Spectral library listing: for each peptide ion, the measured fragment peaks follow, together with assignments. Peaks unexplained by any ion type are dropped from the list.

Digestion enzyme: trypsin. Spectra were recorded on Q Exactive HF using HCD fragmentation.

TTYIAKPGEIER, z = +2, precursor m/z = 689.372
136.076 26 immonium Y
175.105 3 a2
175.119 8 y1
185.092 2 b2-H2O
200.139 9 internal AK
203.103 13 b2
249.160 9 internal YI-CO
265.116 2 internal TY
277.155 3 internal YI
313.222 2 internal IAK
348.155 40 b3-H2O
366.166 33 b3
414.735 3 y7(2+)
417.251 2 y3
450.252 2 y8(2+)
451.256 7 a4
479.251 17 b4
506.791 8 y9(2+)
532.276 4 b5-H2O
550.287 10 b5
588.321 15 y10(2+)
638.847 2 y11(2+)
680.364 2 precursor-H2O(2+)
700.362 100 y6
828.458 28 y7
899.494 49 y8
1012.582 11 y9
1175.637 9 y10
Estimated confidence: confident

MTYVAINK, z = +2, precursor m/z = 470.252
104.053 72 immonium M
129.102 74 y1-H2O
130.086 22 y1-NH3
136.076 96 immonium Y
147.112 46 y1
205.100 73 a2
215.084 19 b2-H2O
233.094 54 b2
244.126 13 y2-NH3
261.156 76 y2
284.197 11 internal VAI
334.175 40 internal YVA
374.240 36 y3
435.226 53 internal TYVA
445.277 91 y4
544.346 68 y5
707.412 100 y6
808.452 63 y7
Estimated confidence: confident